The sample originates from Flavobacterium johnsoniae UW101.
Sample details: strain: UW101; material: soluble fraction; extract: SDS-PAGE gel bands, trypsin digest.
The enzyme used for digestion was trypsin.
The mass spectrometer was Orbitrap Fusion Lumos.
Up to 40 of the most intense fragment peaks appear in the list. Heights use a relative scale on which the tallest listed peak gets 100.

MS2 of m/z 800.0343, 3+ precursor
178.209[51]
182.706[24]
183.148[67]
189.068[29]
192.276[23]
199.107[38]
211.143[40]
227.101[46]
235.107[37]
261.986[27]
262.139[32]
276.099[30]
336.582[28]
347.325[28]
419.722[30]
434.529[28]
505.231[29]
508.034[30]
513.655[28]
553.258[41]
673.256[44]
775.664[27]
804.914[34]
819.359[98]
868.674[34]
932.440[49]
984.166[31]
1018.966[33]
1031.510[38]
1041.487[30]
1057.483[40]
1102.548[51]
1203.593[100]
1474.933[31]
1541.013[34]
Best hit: MGSPEDFGNFITAVIHEGSFDK (90%)
Mods: none
Chemical formula: C107H156N26O35S
Error: -5.7 ppm
Matched intensity: 34%
Cleavages seen: 9 of 21
Protein match: L-glutamate gamma-semialdehyde dehydrogenase (Fjoh_1753, A5FJ30)
Protein positions: 356-377
Precursor neutral mass: 2397.081 Da
Order not shown by the fragments: M1-G2, P4-I11, H16-E17, G18-F20, D21-K22
Fragment assignments: 189.068 -> b2; 262.139 -> y2; 276.099 -> b3; 553.258 -> y5; 819.359 -> y7; 932.440 -> y8; 1031.510 -> y9; 1102.548 -> y10; 1203.593 -> y11